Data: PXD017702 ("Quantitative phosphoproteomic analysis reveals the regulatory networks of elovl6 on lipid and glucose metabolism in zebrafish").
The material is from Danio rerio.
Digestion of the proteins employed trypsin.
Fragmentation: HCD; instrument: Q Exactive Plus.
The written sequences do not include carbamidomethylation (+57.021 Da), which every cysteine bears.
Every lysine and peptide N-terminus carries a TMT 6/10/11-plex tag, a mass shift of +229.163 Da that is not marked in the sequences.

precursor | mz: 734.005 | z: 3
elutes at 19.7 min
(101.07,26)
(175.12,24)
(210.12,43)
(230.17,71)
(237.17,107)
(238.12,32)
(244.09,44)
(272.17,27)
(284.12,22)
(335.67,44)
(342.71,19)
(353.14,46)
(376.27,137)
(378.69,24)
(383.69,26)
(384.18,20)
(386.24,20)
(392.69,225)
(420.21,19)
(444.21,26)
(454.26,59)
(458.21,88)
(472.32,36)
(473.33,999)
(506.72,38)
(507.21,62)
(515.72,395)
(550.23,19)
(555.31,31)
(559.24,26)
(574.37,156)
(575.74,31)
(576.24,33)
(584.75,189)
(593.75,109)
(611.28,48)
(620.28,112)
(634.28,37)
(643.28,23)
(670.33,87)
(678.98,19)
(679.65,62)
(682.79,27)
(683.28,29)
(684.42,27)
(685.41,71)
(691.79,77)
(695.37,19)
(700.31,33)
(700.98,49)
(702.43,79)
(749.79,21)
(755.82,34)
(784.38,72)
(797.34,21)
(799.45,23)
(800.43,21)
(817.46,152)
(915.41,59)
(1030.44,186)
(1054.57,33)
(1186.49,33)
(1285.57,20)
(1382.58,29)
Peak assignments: 376.27: y1, 473.33: y2, 237.17: y2^2, 574.37: y3, 702.43: y4, 817.46: y5, 454.26: b2, 555.31: b3, 670.33: b4, 335.67: b4^2, 784.38: b5, 392.69: b5^2, 915.41: b6, 458.21: b6^2, 1030.44: b7, 515.72: b7^2, 559.24: b8^2, 749.79: b11^2, 684.42: y4-18, 685.41: y4-17, 342.71: y4-18^2, 799.45: y5-18, 800.43: y5-17, 700.31: y10-17^2, 383.69: b5-18^2, 384.18: b5-17^2, 506.72: b7-18^2, 507.21: b7-17^2, 550.23: b8-18^2, 1186.49: b9-98, 593.75: b9-98^2, 643.28: b10-98^2, 244.09: internal DQ, 101.07: imm(Q), 230.17: intact tag
Interpretation: SHTDNMDSS(ph)VDQTPK (55%) or SHTDNMDS(ph)SVDQTPK (40%)
These differ only in where the modification sits.
Protein: Protein NDRG1a isoform X1 (ndrg1a, A0AC58HZ95)
Measured neutral mass: 2198.993 Da